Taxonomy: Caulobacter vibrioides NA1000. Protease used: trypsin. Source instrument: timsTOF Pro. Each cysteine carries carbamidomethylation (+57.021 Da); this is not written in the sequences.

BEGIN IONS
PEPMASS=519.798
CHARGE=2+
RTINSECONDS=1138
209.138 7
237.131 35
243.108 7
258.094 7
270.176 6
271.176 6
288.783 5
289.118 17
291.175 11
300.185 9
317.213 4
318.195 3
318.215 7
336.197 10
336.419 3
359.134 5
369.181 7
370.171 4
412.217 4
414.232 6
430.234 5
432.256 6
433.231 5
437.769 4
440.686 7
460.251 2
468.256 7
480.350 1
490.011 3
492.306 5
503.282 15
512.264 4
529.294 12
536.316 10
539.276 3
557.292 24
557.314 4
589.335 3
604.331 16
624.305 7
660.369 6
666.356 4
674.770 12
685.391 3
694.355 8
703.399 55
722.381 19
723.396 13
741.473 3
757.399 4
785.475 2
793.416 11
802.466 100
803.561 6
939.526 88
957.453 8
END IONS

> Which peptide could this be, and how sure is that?
VHVVTADAVK
Estimated probability: 99%

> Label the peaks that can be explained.
y8: 802.47
y9: 939.53
y7: 703.40
b2: 237.13
b7: 722.38
y6: 604.33
y5: 503.28
b8: 793.42
b3: 336.20
b5: 536.32
a2: 209.14
y4-H2O: 414.23
y3: 317.21
y7-H2O: 685.39
b6-H2O: 589.34
b3-H2O: 318.20